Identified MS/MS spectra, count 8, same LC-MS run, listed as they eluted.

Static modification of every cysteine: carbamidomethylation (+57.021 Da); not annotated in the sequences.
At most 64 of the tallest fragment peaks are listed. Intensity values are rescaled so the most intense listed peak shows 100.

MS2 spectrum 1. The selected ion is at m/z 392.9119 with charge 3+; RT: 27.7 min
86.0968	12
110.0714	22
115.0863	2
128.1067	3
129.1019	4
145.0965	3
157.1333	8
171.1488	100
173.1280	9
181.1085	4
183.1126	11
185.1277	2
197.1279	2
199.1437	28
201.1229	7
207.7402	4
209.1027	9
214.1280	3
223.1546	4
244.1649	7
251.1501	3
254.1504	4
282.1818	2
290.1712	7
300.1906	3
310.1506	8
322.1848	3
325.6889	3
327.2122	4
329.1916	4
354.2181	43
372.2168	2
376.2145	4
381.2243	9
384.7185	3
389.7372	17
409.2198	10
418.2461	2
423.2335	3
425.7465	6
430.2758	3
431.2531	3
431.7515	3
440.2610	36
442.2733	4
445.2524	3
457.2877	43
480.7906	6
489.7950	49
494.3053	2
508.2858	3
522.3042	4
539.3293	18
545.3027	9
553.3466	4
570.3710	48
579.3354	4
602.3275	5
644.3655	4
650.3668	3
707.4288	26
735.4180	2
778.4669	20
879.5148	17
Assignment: VVVTAHLGRPK - high, 99%
Elemental formula: C53H93N17O13
Intensity explained: 85%
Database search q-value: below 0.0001
Observed mass: 1175.714 Da
Stretches of unproven order: G8-R9, P10-K11
Identified fragments: 86.0968 -> Imm-L/I | 110.0714 -> Imm-H | 129.1019 -> y1-H2O+ | 171.1488 -> a2+ | 173.1280 -> int. VT-CO | 181.1085 -> int. AH-CO | 183.1126 -> int. VT-H2O | 199.1437 -> b2+ | 201.1229 -> int. VT | 209.1027 -> int. AH | 214.1280 -> int. GR | 223.1546 -> int. HL-CO | 244.1649 -> y2+ | 251.1501 -> int. HL | 282.1818 -> int. VVT-H2O | 300.1906 -> int. VVT | 310.1506 -> int. TAH | 322.1848 -> int. AHL | 327.2122 -> int. LGR | 354.2181 -> y6++ | 381.2243 -> y7-NH3++ | 389.7372 -> y7++ | 409.2198 -> int. VTAH | 423.2335 -> int. TAHL | 431.2531 -> y8-H2O++ | 431.7515 -> y8-NH3++ | 440.2610 -> y8++ | 457.2877 -> y4+ | 480.7906 -> y9-H2O++ | 489.7950 -> y9++ | 539.3293 -> y10++ | 553.3466 -> y5-NH3+ | 570.3710 -> y5+ | 707.4288 -> y6+ | 778.4669 -> y7+ | 879.5148 -> y8+

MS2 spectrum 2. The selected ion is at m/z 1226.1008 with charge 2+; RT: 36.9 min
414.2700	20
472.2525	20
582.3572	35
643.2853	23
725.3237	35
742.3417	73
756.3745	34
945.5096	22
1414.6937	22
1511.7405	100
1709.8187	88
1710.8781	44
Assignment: VVDWNQPTPPGGEEPEHPAPAVK - fairly high, 90%
Elemental formula: C110H163N29O35
Intensity explained: 83%
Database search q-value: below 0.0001
Observed mass: 2450.187 Da
Stretches of unproven order: V1-Q6, P7-T8, P10-E14, P15-H17, P18-A19, P20-K23
Identified fragments: 414.2700 -> y4+ | 582.3572 -> y6+ | 725.3237 -> b6-NH3+ | 742.3417 -> b6+ | 756.3745 -> y15++ | 945.5096 -> y9+ | 1414.6937 -> y14+ | 1511.7405 -> y15+ | 1709.8187 -> y17+

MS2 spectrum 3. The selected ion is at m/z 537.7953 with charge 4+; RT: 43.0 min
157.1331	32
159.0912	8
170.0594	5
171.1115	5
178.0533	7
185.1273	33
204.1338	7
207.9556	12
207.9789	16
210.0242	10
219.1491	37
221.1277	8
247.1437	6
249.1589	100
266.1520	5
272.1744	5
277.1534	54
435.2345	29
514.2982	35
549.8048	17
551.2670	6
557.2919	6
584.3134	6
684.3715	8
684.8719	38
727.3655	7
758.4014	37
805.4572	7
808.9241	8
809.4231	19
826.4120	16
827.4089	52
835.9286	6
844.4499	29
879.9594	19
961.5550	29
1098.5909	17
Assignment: YLLAATFGNVHGVYKPGNVK - high, 99%
Elemental formula: C101H154N26O26
Intensity explained: 65%
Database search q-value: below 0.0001
Observed mass: 2147.152 Da
Stretches of unproven order: Y1-L2, G8-V10, G12-V13, Y14-K15, P16-K20
Identified fragments: 157.1331 -> int. LA-CO | 185.1273 -> int. LA | 249.1589 -> a2+ | 277.1534 -> b2+ | 514.2982 -> y5+ | 549.8048 -> y10++ | 684.8719 -> y13++ | 758.4014 -> y14++ | 805.4572 -> y7+ | 808.9241 -> y15++ | 809.4231 -> b15-NH3++ | 835.9286 -> y16-NH3++ | 844.4499 -> y16++ | 879.9594 -> y17++ | 961.5550 -> y9+ | 1098.5909 -> y10+

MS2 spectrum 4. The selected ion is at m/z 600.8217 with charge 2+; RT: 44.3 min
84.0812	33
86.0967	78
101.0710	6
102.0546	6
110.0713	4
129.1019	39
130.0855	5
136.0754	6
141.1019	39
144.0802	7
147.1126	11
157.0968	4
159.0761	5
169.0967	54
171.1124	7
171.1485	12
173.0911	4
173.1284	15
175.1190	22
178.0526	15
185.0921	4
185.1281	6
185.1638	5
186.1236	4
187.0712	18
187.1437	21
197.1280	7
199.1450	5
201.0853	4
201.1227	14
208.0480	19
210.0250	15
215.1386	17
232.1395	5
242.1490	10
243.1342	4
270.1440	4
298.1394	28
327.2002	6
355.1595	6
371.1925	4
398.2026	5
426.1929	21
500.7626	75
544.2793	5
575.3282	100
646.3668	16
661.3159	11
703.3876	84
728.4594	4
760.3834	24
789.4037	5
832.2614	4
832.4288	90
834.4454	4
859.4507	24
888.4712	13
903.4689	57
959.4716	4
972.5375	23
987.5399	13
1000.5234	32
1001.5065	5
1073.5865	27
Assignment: ISPAEGAPFVGR - high, 99%
Elemental formula: C54H85N15O16
Intensity explained: 66%
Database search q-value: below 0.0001
Observed mass: 1199.629 Da
Stretches of unproven order: P8-V10
Identified fragments: 86.0967 -> Imm-L/I | 102.0546 -> Imm-E | 129.1019 -> int. VG-CO | 141.1019 -> int. PA-CO | 157.0968 -> int. VG | 159.0761 -> int. EG-CO | 169.0967 -> int. PA | 173.0911 -> int. AE-CO | 173.1284 -> a2+ | 175.1190 -> y1+ | 185.0921 -> int. SP | 187.0712 -> int. EG | 201.0853 -> int. AE | 201.1227 -> b2+ | 232.1395 -> y2+ | 298.1394 -> int. PAE | 355.1595 -> int. PAEG | 500.7626 -> y10++ | 544.2793 -> y11++ | 575.3282 -> y5+ | 646.3668 -> y6+ | 703.3876 -> y7+ | 832.4288 -> y8+ | 903.4689 -> y9+ | 1000.5234 -> y10+

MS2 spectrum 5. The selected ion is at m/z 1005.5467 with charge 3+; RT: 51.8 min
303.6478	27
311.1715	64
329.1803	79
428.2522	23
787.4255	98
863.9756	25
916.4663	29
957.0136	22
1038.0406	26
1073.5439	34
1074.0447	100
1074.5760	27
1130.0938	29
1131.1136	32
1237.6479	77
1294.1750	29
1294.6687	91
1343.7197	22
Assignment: VTQVLNTLAYADRPLSTAALEPSVELSR - fairly high, 90%
Elemental formula: C132H220N36O44
Intensity explained: 61%
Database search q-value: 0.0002
Observed mass: 3013.618 Da
Stretches of unproven order: V1-Q3, N6-T7, Y10-L20, P22-R28
Identified fragments: 311.1715 -> b3-H2O+ | 329.1803 -> b3+ | 428.2522 -> b4+ | 787.4255 -> y7+ | 916.4663 -> y8+ | 1038.0406 -> y19++ | 1073.5439 -> y20++ | 1130.0938 -> y21++ | 1237.6479 -> y23++ | 1294.1750 -> y24++ | 1343.7197 -> y25++

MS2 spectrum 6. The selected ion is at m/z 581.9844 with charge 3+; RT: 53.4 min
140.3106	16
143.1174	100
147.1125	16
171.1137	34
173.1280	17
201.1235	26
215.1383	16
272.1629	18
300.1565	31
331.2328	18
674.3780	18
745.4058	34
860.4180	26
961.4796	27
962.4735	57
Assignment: AVEILSAVTDADLDALK - fairly high, 90%
Elemental formula: C76H130N18O28
Intensity explained: 75%
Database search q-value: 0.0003
Observed mass: 1742.931 Da
Stretches of unproven order: A1-V2, I4-V8, T9-D10, D12-D14, A15-L16
Identified fragments: 143.1174 -> a2+ | 147.1125 -> y1+ | 171.1137 -> b2+ | 173.1280 -> int. LS-CO | 201.1235 -> int. LS | 272.1629 -> a3+ | 300.1565 -> b3+ | 331.2328 -> y3+ | 674.3780 -> y6+ | 745.4058 -> y7+ | 961.4796 -> y9+

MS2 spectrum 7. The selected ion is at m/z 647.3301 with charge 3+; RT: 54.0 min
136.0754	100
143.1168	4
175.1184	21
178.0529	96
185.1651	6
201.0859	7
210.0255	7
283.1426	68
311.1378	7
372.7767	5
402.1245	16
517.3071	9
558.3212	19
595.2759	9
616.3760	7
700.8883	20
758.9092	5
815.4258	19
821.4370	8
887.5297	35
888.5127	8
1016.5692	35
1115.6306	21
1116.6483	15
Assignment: YFNDGDIVEGTIVKVDR - high, 99%
Elemental formula: C86H134N22O29
Intensity explained: 69%
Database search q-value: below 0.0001
Observed mass: 1938.968 Da
Stretches of unproven order: Y1-F2, N3-D4, G5-I7, G10-I12, K14-D16
Identified fragments: 136.0754 -> Imm-Y | 175.1184 -> y1+ | 283.1426 -> a2+ | 311.1378 -> b2+ | 402.1245 -> int. NDGD | 517.3071 -> y4+ | 558.3212 -> y10++ | 616.3760 -> y5+ | 700.8883 -> y13++ | 815.4258 -> y15++ | 887.5297 -> y8+ | 1016.5692 -> y9+ | 1115.6306 -> y10+

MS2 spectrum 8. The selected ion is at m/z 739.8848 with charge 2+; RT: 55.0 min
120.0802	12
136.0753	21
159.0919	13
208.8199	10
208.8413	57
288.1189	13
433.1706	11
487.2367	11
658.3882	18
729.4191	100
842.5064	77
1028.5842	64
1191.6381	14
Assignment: EGTYWLAQILER - fairly high, 90%
Elemental formula: C68H103N17O20
Intensity explained: 79%
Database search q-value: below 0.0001
Observed mass: 1477.755 Da
Stretches of unproven order: E1-T3, Q8-R12
Identified fragments: 136.0753 -> Imm-Y | 159.0919 -> Imm-W | 288.1189 -> b3+ | 433.1706 -> b4-H2O+ | 658.3882 -> y5+ | 729.4191 -> y6+ | 842.5064 -> y7+ | 1028.5842 -> y8+ | 1191.6381 -> y9+

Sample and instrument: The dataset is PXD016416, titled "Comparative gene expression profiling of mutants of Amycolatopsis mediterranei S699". Source species: Amycolatopsis mediterranei S699. Conditions of this sample: material: cells. The proteins had been digested by trypsin. Mass spectrometer: Q Exactive.